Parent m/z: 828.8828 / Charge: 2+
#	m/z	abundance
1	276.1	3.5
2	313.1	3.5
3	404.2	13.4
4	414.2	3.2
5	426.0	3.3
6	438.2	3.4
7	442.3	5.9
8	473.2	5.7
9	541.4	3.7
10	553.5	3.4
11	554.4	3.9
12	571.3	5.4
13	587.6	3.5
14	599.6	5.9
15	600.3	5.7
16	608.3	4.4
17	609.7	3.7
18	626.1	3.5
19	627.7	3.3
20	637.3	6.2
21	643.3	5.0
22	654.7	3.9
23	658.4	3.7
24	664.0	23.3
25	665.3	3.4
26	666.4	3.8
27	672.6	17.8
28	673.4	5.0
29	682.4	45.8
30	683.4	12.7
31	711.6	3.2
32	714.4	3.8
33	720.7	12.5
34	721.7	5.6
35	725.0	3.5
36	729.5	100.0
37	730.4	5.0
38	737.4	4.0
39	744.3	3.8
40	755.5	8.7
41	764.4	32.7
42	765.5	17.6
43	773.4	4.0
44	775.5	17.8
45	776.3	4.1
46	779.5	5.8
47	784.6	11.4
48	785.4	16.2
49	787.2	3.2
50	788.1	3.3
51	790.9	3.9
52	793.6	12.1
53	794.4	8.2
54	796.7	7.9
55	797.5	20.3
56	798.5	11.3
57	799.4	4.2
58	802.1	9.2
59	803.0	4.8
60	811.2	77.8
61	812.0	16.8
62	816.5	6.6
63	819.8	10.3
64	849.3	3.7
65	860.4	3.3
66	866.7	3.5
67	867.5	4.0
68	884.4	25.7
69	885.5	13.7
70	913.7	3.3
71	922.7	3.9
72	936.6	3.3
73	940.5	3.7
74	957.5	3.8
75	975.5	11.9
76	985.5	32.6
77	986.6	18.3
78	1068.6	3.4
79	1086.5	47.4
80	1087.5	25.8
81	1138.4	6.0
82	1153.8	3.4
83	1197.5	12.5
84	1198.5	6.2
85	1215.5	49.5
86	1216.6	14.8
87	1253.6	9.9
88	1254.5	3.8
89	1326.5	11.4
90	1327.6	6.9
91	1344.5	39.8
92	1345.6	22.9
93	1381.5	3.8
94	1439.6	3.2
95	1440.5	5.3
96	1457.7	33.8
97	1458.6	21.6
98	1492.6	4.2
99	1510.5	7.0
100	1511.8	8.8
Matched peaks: y12(2+) (729.5), y10 (1215.5), y9 (1086.5), y5 (682.4), y11 (1344.5), y12 (1457.7), y8 (985.5), y9 isotope (1087.5), y7 (884.4), y11-H2O(2+) (664.0), y11 isotope (1345.6), y12 isotope (1458.6), y6 (797.5), y8 isotope (986.6), y10 isotope (1216.6), y7 isotope (885.5), y3 (404.2), y5 isotope (683.4), y10-H2O (1197.5), y13(2+) (793.6), b9 (975.5), y11-H2O (1326.5), y6 isotope (798.5), prec-H2O(2+) (819.8), b11 (1253.6), b4 (442.3), b5 (571.3), y10(2+) (608.3), b13-H2O (1492.6), b7 (773.4), y7-NH3 (867.5), b5-NH3 (554.4), b9-H2O (957.5), b11 isotope (1254.5), y2 (276.1), b3 (313.1), y9-H2O (1068.6), y5-NH3 (665.3), b8 (860.4), y12-H2O (1439.6), a4 (414.2)
Plausible peptides:
* AQIEETTSDYDKEK (secure)
Precursor error: -1.0 ppm | Bonds covered: 11 of 13 | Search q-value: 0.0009 | Measured neutral mass: 1655.751 Da | Residues whose order the peaks leave open: Y10-D11, E13-K14

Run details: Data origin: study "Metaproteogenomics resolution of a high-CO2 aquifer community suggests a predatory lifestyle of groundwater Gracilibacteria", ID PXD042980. Conditions of this sample: organism: groundwater microbial community; material: filtered groundwater biomass; setting: high-CO2 cold-water geyser groundwater; extract: SDS protein extract, in-gel tryptic digest. Protein digestion was performed with trypsin. MS/MS on LTQ Orbitrap Elite, fragmentation by CID. Fragments were measured at unit resolution, so match them within 0.5 m/z.